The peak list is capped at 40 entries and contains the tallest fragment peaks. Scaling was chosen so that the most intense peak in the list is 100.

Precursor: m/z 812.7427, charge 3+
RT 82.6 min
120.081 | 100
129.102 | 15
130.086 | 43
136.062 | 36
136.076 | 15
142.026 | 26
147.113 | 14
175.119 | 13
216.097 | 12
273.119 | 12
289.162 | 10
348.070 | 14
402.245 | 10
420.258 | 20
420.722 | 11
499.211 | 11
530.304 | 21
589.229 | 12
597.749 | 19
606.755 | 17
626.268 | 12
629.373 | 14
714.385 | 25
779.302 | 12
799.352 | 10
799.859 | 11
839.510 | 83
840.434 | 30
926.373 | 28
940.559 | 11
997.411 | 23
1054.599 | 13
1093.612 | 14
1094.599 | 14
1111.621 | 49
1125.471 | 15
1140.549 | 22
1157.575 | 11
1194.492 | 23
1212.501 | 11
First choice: (ac)-S(ph)RIFADNAQSIGNTPLVQINR - 0.99
Mods: acetylation on the N-terminus and phosphorylation on S1
Chemical formula: C101H167N32O36P
Precursor mass error: +4.3 ppm
Share of listed intensity explained: 67%
Bonds covered: 14 of 20
Protein: Cysteine synthase (cysK, Q9I0D3)
Residues: 2-22
Precursor neutral mass: 2435.206 Da
Residues the ladder does not order: S1-F4, A5-N7, P15-L16
Ions assigned:
| m/z | ion |
|---|---|
| 120.081 | imm(F) |
| 175.119 | y_1 |
| 216.097 | internal QS |
| 273.119 | internal GNT |
| 289.162 | y_2 |
| 402.245 | y_3 |
| 420.258 | y_7²⁺ |
| 499.211 | b_8²⁺ |
| 530.304 | y_4 |
| 597.749 | b_10-H2O²⁺ |
| 606.755 | b_10²⁺ |
| 626.268 | b_4 |
| 629.373 | y_5 |
| 799.352 | b_14²⁺ |
| 799.859 | b_14²⁺ iso1 |
| 839.510 | y_7 |
| 926.373 | b_7 |
| 940.559 | y_8 |
| 997.411 | b_8 |
| 1054.599 | y_9 |
| 1093.612 | y_10-H2O |
| 1094.599 | y_10-NH3 |
| 1111.621 | y_10 |
| 1125.471 | b_9 |
| 1194.492 | b_10-H2O |
| 1212.501 | b_10 |

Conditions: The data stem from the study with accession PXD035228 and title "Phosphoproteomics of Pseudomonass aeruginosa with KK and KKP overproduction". The material is from Pseudomonas aeruginosa PAO1. Peptides were produced with trypsin as the protease. Spectra from Q Exactive HF, fragmentation method HCD.